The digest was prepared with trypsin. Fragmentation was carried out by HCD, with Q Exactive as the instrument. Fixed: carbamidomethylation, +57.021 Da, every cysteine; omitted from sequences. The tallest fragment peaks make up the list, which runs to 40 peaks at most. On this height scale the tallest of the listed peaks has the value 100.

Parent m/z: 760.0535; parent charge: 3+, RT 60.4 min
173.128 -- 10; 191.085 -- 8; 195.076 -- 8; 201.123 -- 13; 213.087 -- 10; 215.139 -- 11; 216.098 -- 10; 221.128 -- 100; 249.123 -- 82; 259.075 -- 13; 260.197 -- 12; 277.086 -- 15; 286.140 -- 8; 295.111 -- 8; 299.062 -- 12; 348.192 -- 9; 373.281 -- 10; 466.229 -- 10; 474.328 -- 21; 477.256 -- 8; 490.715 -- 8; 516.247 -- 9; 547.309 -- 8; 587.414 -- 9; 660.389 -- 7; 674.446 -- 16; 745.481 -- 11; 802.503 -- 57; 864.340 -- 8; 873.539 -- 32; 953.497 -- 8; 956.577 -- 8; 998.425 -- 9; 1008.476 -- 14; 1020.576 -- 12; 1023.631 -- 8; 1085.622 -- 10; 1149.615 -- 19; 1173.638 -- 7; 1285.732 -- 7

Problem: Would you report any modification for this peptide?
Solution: Affirmative: oxidation on M7 and oxidation on M12.

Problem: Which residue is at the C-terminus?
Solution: Lysine (K).

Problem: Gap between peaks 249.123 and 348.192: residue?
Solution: Taking the difference yields 99.069, in agreement with valine (V), residue mass 99.068.

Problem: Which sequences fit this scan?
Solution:
1) TFVGEFM[+15.9949]TSIEM[+15.9949]AGASITLLK (prob. 99%)

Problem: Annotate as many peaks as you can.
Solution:
m/z 260.20: y2
m/z 373.28: y3
m/z 474.33: y4
m/z 587.41: y5
m/z 674.45: y6
m/z 745.48: y7
m/z 802.50: y8
m/z 873.54: y9
m/z 1020.58: y10
m/z 1149.62: y11
m/z 249.12: b2
m/z 348.19: b3
m/z 956.58: y10-CH4SO
m/z 1085.62: y11-CH4SO
m/z 1285.73: y13-CH4SO
m/z 516.25: b5-H2O
m/z 998.43: b9-H2O
m/z 221.13: a2
m/z 173.13: internal-SI-CO
m/z 201.12: internal-SI
m/z 215.14: internal-IT
m/z 216.10: internal-GAS
m/z 259.08: internal-EM[+15.9949]-H2O
m/z 277.09: internal-EM[+15.9949]
m/z 286.14: internal-VGE
m/z 295.11: internal-FM[+15.9949]

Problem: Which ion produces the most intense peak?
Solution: mz=221.128; ion=a2; description=the first 2 residues (TF), charge 1+, minus CO